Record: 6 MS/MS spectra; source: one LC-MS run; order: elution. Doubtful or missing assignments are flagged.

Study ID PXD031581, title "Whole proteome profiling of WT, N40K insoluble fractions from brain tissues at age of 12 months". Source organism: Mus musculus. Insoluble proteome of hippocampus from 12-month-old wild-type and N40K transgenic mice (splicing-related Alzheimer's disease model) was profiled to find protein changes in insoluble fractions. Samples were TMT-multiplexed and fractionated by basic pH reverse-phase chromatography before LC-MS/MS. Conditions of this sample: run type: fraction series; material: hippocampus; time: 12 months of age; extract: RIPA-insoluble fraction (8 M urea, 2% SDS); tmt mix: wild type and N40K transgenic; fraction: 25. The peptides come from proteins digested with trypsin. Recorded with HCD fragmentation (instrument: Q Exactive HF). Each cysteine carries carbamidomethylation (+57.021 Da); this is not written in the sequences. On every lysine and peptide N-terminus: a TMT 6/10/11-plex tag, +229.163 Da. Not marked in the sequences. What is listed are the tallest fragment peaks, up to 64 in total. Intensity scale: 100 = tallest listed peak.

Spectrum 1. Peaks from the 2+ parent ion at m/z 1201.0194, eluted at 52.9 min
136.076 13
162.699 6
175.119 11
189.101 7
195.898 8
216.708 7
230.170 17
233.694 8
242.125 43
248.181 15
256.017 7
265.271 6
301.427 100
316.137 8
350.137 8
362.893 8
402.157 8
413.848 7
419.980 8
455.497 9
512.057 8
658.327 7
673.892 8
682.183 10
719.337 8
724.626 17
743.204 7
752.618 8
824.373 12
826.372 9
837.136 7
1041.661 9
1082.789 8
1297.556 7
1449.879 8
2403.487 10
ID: unassigned

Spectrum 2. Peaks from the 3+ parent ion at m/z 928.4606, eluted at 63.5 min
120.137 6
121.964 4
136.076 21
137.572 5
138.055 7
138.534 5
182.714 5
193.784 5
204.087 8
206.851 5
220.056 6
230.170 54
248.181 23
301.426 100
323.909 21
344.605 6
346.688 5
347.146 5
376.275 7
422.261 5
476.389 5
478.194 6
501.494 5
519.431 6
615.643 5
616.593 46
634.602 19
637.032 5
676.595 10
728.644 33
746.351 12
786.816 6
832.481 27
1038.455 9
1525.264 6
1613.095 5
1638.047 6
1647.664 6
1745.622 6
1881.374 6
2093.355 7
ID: unknown

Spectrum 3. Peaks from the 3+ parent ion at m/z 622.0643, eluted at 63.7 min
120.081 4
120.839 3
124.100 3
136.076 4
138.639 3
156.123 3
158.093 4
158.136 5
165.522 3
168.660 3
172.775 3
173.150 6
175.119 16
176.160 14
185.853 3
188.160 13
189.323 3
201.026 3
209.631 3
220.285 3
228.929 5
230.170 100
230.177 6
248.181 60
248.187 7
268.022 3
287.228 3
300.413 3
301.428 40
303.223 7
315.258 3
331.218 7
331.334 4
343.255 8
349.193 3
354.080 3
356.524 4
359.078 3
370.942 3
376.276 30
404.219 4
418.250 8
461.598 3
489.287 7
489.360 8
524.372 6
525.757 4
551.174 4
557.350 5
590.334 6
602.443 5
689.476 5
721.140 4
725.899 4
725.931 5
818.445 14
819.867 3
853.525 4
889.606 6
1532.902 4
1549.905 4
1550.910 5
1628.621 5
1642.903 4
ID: TSATLDKSLLK (prob. 99%)
Labelled peaks:
120.081 4 unassigned
120.839 3 unassigned
124.100 3 unassigned
136.076 4 unassigned
138.639 3 unassigned
156.123 3 unassigned
158.093 4 unassigned
158.136 5 unassigned
165.522 3 unassigned
168.660 3 unassigned
172.775 3 unassigned
173.150 6 unassigned
175.119 16 unassigned
176.160 14 unassigned
185.853 3 unassigned
188.160 13 unassigned
189.323 3 unassigned
201.026 3 unassigned
209.631 3 unassigned
220.285 3 unassigned
228.929 5 unassigned
230.170 100 whole tag
230.177 6 unassigned
248.181 60 unassigned
248.187 7 unassigned
268.022 3 unassigned
287.228 3 unassigned
300.413 3 unassigned
301.428 40 unassigned
303.223 7 a1
315.258 3 unassigned
331.218 7 b1
331.334 4 unassigned
343.255 8 unassigned
349.193 3 unassigned
354.080 3 unassigned
356.524 4 unassigned
359.078 3 unassigned
370.942 3 unassigned
376.276 30 y1
404.219 4 unassigned
418.250 8 b2
461.598 3 unassigned
489.287 7 b3
489.360 8 y2
524.372 6 unassigned
525.757 4 unassigned
551.174 4 unassigned
557.350 5 unassigned
590.334 6 b4
602.443 5 y3
689.476 5 y4
721.140 4 unassigned
725.899 4 unassigned
725.931 5 unassigned
818.445 14 b6
819.867 3 unassigned
853.525 4 unassigned
889.606 6 unassigned
1532.902 4 unassigned
1549.905 4 unassigned
1550.910 5 unassigned
1628.621 5 unassigned
1642.903 4 unassigned

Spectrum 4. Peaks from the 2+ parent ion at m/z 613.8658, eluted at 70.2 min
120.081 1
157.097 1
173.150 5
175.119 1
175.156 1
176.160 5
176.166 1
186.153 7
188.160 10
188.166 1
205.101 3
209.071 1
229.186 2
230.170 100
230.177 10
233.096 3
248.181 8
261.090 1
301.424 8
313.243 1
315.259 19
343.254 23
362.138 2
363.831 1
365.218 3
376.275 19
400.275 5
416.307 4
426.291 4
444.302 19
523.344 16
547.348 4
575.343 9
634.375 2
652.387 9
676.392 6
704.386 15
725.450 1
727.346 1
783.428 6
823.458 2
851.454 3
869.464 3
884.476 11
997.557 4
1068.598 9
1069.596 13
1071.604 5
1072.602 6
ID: no confident match

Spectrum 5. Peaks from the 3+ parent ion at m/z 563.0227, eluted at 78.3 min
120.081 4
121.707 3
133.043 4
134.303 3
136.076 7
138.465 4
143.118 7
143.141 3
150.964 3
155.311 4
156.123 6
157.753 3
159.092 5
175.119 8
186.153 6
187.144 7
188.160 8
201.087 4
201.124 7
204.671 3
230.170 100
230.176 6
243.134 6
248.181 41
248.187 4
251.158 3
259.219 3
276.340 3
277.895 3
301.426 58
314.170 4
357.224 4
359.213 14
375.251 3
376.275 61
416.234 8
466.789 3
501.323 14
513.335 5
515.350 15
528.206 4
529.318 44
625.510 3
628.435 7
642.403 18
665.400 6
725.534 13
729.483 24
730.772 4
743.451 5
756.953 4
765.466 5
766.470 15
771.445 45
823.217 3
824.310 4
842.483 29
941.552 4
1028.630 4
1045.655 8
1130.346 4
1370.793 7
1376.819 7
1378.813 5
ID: EGILEAVTIRK (prob. 98%)
Labelled peaks:
120.081 4 unassigned
121.707 3 unassigned
133.043 4 unassigned
134.303 3 unassigned
136.076 7 unassigned
138.465 4 unassigned
143.118 7 unassigned
143.141 3 unassigned
150.964 3 unassigned
155.311 4 unassigned
156.123 6 unassigned
157.753 3 unassigned
159.092 5 unassigned
175.119 8 unassigned
186.153 6 unassigned
187.144 7 unassigned
188.160 8 unassigned
201.087 4 internal EA
201.124 7 internal VT
204.671 3 unassigned
230.170 100 whole tag
230.176 6 unassigned
243.134 6 internal LE
248.181 41 unassigned
248.187 4 unassigned
251.158 3 unassigned
259.219 3 unassigned
276.340 3 unassigned
277.895 3 unassigned
301.426 58 unassigned
314.170 4 internal LEA
357.224 4 unassigned
359.213 14 b1
375.251 3 unassigned
376.275 61 y1
416.234 8 b2
466.789 3 unassigned
501.323 14 a3
513.335 5 unassigned
515.350 15 y2-NH3
528.206 4 unassigned
529.318 44 b3
625.510 3 unassigned
628.435 7 y3-NH3
642.403 18 b4
665.400 6 unassigned
725.534 13 unassigned
729.483 24 y4-NH3
730.772 4 unassigned
743.451 5 a5
756.953 4 unassigned
765.466 5 unassigned
766.470 15 unassigned
771.445 45 b5
823.217 3 unassigned
824.310 4 unassigned
842.483 29 b6
941.552 4 b7
1028.630 4 y7-NH3
1045.655 8 y7
1130.346 4 unassigned
1370.793 7 unassigned
1376.819 7 unassigned
1378.813 5 unassigned

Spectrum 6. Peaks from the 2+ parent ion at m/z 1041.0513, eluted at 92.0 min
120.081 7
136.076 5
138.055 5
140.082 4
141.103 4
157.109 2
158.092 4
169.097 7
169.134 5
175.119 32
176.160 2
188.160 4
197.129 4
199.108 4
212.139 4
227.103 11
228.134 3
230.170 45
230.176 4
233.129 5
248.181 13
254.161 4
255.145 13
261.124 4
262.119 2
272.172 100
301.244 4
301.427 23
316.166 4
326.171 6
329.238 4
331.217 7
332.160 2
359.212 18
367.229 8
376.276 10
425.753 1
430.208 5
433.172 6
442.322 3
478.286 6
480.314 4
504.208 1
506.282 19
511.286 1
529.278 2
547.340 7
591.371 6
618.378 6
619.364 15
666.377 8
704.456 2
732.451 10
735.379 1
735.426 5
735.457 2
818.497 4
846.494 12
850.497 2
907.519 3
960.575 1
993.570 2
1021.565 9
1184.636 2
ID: EFILNISPYAPYGDPR (prob. 80%)
Labelled peaks:
120.081 7 imm. F
136.076 5 imm. Y
138.055 5 unassigned
140.082 4 unassigned
141.103 4 internal AP-CO
157.109 2 y1-H2O
158.092 4 y1-NH3
169.097 7 internal AP
169.134 5 unassigned
175.119 32 y1
176.160 2 unassigned
188.160 4 unassigned
197.129 4 unassigned
199.108 4 unassigned
212.139 4 unassigned
227.103 11 unassigned
228.134 3 internal LN
230.170 45 whole tag
230.176 4 unassigned
233.129 5 internal PY-CO
248.181 13 unassigned
254.161 4 y2-H2O
255.145 13 y2-NH3
261.124 4 internal PY
262.119 2 unassigned
272.172 100 y2
301.244 4 unassigned
301.427 23 unassigned
316.166 4 unassigned
326.171 6 unassigned
329.238 4 unassigned
331.217 7 a1
332.160 2 internal PYA
359.212 18 b1
367.229 8 unassigned
376.276 10 unassigned
425.753 1 unassigned
430.208 5 unassigned
433.172 6 internal PYGD
442.322 3 unassigned
478.286 6 a2
480.314 4 unassigned
504.208 1 unassigned
506.282 19 b2
511.286 1 unassigned
529.278 2 unassigned
547.340 7 unassigned
591.371 6 a3
618.378 6 unassigned
619.364 15 b3
666.377 8 unassigned
704.456 2 a4
732.451 10 b4
735.379 1 unassigned
735.426 5 unassigned
735.457 2 unassigned
818.497 4 a5
846.494 12 b5
850.497 2 unassigned
907.519 3 unassigned
960.575 1 unassigned
993.570 2 unassigned
1021.565 9 unassigned
1184.636 2 unassigned